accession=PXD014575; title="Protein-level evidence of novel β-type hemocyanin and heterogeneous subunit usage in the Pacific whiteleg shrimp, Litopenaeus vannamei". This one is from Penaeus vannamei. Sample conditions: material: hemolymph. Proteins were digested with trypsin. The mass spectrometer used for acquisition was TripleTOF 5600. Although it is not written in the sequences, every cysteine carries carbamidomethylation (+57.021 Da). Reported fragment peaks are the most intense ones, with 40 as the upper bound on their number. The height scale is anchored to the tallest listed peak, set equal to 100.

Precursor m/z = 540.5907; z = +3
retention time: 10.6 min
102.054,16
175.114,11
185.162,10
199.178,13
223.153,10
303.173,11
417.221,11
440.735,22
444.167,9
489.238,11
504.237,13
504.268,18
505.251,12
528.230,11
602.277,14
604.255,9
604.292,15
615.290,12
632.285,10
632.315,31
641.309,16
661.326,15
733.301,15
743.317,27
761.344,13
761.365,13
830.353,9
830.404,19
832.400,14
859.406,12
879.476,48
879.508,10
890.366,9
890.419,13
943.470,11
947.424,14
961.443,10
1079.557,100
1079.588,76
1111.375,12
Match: IIEDSTAEEQSNQR (fairly confident, 90%)
Mods: none | Elemental formula: C64H106N20O29 | Monoisotopic mass: 1618.7435 Da | Mass error: +4.2 ppm | Bonds covered: 5 of 13 | Protein: Alpha-2-macroglobulin (C7M84_021513, A0A3R7LW48) | Protein positions: 109-122 | Organism: Penaeus vannamei | Observed mass: 1618.750 Da | Order not fixed by the main ion series: I1-T6, A7-E8, Q10-S11, Q13-R14
Marked peaks: 102.05 (imm. E), 199.18 (a2+), 303.17 (y2+), 417.22 (y3+), 615.29 (y5-NH3+), 632.32 (y5+), 641.31 (b6-H2O+), 761.34 (y6+), 859.41 (b8+), 961.44 (y8+)